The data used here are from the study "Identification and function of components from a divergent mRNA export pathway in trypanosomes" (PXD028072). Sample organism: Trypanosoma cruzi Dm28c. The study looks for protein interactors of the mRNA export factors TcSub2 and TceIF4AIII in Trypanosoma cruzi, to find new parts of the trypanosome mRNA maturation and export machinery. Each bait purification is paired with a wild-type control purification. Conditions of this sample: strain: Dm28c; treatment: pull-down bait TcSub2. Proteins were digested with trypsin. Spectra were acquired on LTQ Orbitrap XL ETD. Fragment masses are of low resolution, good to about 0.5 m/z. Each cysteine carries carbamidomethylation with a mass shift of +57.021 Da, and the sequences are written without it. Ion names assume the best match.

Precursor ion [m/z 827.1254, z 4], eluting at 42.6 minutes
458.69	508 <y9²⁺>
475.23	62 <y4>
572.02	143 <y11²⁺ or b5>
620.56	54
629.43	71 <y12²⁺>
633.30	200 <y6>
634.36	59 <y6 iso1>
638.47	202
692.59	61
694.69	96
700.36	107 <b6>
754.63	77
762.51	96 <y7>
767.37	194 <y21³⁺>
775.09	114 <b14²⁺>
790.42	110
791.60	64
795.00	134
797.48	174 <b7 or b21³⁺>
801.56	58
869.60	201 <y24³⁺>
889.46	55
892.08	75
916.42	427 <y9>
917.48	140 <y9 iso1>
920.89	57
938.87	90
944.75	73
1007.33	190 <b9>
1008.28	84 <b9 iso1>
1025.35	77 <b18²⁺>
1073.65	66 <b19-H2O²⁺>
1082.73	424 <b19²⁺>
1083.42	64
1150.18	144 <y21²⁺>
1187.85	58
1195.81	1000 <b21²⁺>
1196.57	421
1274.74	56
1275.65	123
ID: N[+0.9840]HVGYQPPLPESEVKEQDDPEPGESAGENR, toss-up, 40%; alternatively NHVGYQ[+0.9840]PPLPESEVKEQDDPEPGESAGENR, toss-up, 40%